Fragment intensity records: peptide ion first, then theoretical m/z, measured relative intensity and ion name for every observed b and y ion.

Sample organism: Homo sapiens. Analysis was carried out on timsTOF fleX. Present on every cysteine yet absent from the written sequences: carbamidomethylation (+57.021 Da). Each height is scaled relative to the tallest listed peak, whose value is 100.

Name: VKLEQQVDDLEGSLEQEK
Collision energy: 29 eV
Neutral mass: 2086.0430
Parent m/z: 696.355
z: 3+
* mz=363.711 int=31 (b6++)
* mz=395.701 int=34 (y7++)
* mz=470.297 int=32 (b4)
* mz=470.759 int=59 (b8++)
* mz=516.764 int=26 (y9++)
* mz=528.272 int=30 (b9++)
* mz=533.257 int=36 (y4)
* mz=584.814 int=49 (b10++)
* mz=598.356 int=27 (b5)
* mz=649.335 int=100 (b11++)
* mz=726.414 int=7 (b6)
* mz=733.373 int=14 (y6)
* mz=790.394 int=33 (y7)
* mz=842.425 int=30 (b15++)
* mz=919.437 int=39 (y8)
* mz=1032.521 int=17 (y9)
* mz=1055.537 int=36 (b9)
* mz=1147.548 int=17 (y10)
* mz=1168.621 int=24 (b10)
* mz=1262.575 int=38 (y11)
//

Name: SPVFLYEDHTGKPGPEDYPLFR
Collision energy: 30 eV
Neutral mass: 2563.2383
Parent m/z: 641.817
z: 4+
* mz=431.229 int=35 (b4)
* mz=532.324 int=41 (y4)
* mz=595.796 int=43 (y10++)
* mz=688.354 int=59 (y12++)
* mz=695.388 int=8 (y5)
* mz=738.878 int=100 (y13++)
* mz=810.414 int=29 (y6)
* mz=929.442 int=64 (y16++)
* mz=939.457 int=41 (y7)
* mz=1010.974 int=44 (y17++)
* mz=1141.050 int=42 (y19++)
* mz=1190.584 int=36 (y10)
//

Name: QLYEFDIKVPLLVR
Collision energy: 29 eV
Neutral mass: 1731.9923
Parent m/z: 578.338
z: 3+
* mz=242.150 int=24 (b2)
* mz=348.742 int=51 (y6++)
* mz=412.789 int=48 (y7++)
* mz=500.355 int=38 (y4)
* mz=526.845 int=49 (y9++)
* mz=597.408 int=51 (y5)
* mz=600.379 int=100 (y10++)
* mz=664.900 int=69 (y11++)
* mz=681.324 int=22 (b5)
* mz=696.477 int=41 (y6)
* mz=746.432 int=33 (y12++)
* mz=796.351 int=28 (b6)
* mz=802.974 int=32 (y13++)
* mz=824.572 int=31 (y7)
* mz=909.435 int=20 (b7)
* mz=937.656 int=28 (y8)
* mz=1052.683 int=27 (y9)
* mz=1199.751 int=14 (y10)
//

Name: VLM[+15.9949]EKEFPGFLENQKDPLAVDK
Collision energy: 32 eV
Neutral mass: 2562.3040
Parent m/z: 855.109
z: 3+
* mz=360.195 int=18 (b3)
* mz=443.256 int=41 (y8++)
* mz=564.306 int=59 (y10++)
* mz=617.333 int=48 (b5)
* mz=642.382 int=47 (y6)
* mz=654.339 int=71 (b11++)
* mz=757.409 int=27 (y7)
* mz=885.504 int=27 (y8)
* mz=893.444 int=47 (b7)
* mz=961.472 int=65 (b16++)
* mz=973.997 int=38 (y17++)
* mz=1009.998 int=100 (b17++)
* mz=1066.540 int=34 (b18++)
* mz=1102.565 int=59 (y19++)
* mz=1176.083 int=81 (y20++)
* mz=1209.106 int=59 (b21++)
//

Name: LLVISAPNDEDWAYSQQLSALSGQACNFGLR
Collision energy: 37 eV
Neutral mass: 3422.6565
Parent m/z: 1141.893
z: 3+
* mz=345.224 int=50 (y3)
* mz=439.328 int=45 (b4)
* mz=597.397 int=68 (b6)
* mz=606.336 int=54 (y5)
* mz=611.803 int=25 (y11++)
* mz=766.366 int=100 (y6)
* mz=808.493 int=11 (b8)
* mz=837.404 int=27 (y7)
* mz=875.439 int=45 (y16++)
* mz=918.955 int=44 (y17++)
* mz=1000.486 int=73 (y18++)
* mz=1022.484 int=87 (y9)
* mz=1036.005 int=51 (y19++)
* mz=1052.562 int=36 (b10)
* mz=1109.516 int=39 (y10)
* mz=1353.668 int=13 (b12)
* mz=1380.669 int=71 (y13)
* mz=1424.706 int=12 (b13)
* mz=1549.717 int=57 (y28++)
//

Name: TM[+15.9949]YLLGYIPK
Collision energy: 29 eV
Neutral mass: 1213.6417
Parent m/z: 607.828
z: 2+
* mz=249.090 int=83 (b2)
* mz=357.250 int=44 (y3)
* mz=412.154 int=70 (b3)
* mz=525.238 int=52 (b4)
* mz=577.334 int=71 (y5)
* mz=638.322 int=100 (b5)
* mz=690.419 int=38 (y6)
* mz=803.503 int=71 (y7)
* mz=858.407 int=52 (b7)
* mz=966.566 int=67 (y8)
//

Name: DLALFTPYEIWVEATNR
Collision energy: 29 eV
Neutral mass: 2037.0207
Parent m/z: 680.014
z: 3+
* mz=390.210 int=36 (y3)
* mz=560.308 int=17 (b5)
* mz=590.289 int=22 (y5)
* mz=661.356 int=15 (b6)
* mz=689.344 int=31 (y11++)
* mz=689.358 int=100 (y6)
* mz=739.867 int=55 (y12++)
* mz=875.437 int=50 (y7)
* mz=988.521 int=28 (y8)
* mz=1117.564 int=31 (y9)
* mz=1377.680 int=16 (y11)
* mz=1625.796 int=28 (y13)
//